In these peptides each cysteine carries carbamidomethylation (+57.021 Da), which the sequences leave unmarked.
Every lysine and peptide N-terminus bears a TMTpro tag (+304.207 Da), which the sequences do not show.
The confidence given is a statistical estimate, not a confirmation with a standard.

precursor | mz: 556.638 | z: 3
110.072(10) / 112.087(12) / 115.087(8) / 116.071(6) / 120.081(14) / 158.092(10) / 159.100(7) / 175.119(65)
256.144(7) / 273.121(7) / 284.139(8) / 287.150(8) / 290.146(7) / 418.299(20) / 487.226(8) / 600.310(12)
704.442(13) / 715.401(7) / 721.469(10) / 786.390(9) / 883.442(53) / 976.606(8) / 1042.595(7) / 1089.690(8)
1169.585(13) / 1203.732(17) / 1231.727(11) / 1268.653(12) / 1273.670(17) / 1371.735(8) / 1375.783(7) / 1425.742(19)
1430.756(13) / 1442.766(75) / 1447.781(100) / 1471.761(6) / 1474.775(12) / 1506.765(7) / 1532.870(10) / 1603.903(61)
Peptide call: LFRPWLNM[Oxidation]DR (0.99)
Mods: oxidation on M8
Formula: C70[13C]7H119N19[15N]2O18S
Monoisotopic mass: 1666.8938 Da
Explained intensity: 38%
Backbone bonds with an ion: 5 of 9
Taxon: Homo sapiens
Measured neutral mass: 1666.892 Da
Peak annotations: 112.087 = immonium R-NH3; 120.081 = immonium F; 158.092 = y1-NH3; 175.119 = y1; 273.121 = y2-NH3; 290.146 = y2; 418.299 = b1; 487.226 = y4-CH4SO; 600.310 = y5-CH4SO; 704.442 = b3-NH3; 721.469 = b3; 786.390 = y6-CH4SO; 883.442 = y7-CH4SO; 1203.732 = a7; 1231.727 = b7

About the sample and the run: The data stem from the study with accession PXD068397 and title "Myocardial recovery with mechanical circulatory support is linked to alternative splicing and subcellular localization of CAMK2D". Taxon: Homo sapiens. Protease used: trypsin. The spectra were recorded on Q Exactive HF-X. Where isotope peaks gave a fragment's charge, it was converted to its singly charged m/z.